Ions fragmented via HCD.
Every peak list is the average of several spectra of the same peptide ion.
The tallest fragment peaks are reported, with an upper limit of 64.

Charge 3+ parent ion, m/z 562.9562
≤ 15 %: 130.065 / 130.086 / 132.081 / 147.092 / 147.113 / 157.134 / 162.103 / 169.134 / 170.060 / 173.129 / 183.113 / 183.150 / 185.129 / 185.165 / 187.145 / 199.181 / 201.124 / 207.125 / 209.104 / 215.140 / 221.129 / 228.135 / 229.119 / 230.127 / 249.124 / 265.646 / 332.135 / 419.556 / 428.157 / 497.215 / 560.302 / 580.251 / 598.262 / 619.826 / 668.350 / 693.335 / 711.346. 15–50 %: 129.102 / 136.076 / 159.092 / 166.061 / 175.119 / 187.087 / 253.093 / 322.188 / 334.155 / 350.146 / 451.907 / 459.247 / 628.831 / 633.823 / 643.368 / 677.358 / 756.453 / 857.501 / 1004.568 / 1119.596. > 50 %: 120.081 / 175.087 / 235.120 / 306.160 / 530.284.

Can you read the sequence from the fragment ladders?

Given a precursor m/z of 562.9562 and a charge of 3+, the neutral mass equals 1685.847 Da.

In the y series, reading runs from the C-terminus and begins at water plus a proton (19.018):
y1 175.119: +156.101 = R
y2 322.188: +147.069 = F
y3 459.247: +137.059 = H
y4 530.284: +71.037 = A
y5 643.368: +113.084 = L/I
y6 756.453: +113.085 = L/I
y7 857.501: +101.048 = T
y8 1004.568: +147.067 = F
y9 1119.596: +115.028 = D
Last y ion to whole peptide (MH+): 567.26 = an open gap

So far the sequence reads <567.26>DFTLLAHFR, with masses in place of the unread parts. Read L as L or I.

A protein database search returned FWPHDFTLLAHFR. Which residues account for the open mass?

FWPH accounts for the 567.26 gap (calc. 567.259).
The whole peptide comes to 1685.847 Da, against 1685.847 measured.

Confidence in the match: 0.99
Assigned peaks:
175.119: y1
322.188: y2
459.247: y3
230.127: y3(2+)
530.284: y4
265.646: y4(2+)
643.368: y5
756.453: y6
857.501: y7
1004.568: y8
1119.596: y9
560.302: y9(2+)
628.831: y10(2+)
419.556: y10(3+)
677.358: y11(2+)
451.907: y11(3+)
334.155: b2
619.826: y10-H2O(2+)
668.350: y11-H2O(2+)
306.160: a2
157.134: int LA-CO
185.129: int LA
187.145: int TL-CO
207.125: int PH-CO
209.104: int AH
215.140: int TL
221.129: int FT-CO
235.120: int PH
249.124: int FT
253.093: int HD
350.146: int PHD
497.215: int PHDF
598.262: int PHDFT
711.346: int PHDFTL
120.081: F immonium
159.092: W immonium